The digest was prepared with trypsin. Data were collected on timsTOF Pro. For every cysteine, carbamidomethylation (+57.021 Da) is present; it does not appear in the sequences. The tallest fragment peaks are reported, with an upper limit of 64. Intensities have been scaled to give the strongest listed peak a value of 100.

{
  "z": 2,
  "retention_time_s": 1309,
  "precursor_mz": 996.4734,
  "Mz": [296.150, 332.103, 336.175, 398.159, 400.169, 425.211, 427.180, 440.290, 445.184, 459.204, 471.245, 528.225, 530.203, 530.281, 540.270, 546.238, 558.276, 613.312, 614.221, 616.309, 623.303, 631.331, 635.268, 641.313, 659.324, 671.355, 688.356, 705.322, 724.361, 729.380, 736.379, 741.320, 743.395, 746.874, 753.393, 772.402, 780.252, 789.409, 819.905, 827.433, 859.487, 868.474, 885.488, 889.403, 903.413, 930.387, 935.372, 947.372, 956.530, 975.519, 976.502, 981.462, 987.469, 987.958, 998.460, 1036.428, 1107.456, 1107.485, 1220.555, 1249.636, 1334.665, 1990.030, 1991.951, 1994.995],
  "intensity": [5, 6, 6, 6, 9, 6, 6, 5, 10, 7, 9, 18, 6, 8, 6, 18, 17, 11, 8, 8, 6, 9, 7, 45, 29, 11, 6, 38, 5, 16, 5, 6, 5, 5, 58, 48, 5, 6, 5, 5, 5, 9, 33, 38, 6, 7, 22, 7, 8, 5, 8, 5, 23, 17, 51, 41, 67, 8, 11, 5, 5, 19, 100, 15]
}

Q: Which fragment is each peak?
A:
705.322 y5
935.372 y7
1036.428 y8
1107.456 y9
1220.555 y10
889.403 y15^2+
546.238 b5
659.324 b6
772.402 b7
885.488 b8
956.530 b9
528.225 b5-H2O
641.313 b6-H2O
631.331 a6
987.469 p-H2O^2+
987.958 p-NH3^2+
1991.951 p
471.245 int(EDLL)

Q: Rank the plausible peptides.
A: TISEDLLIATDDWDQEK (prob. 99%)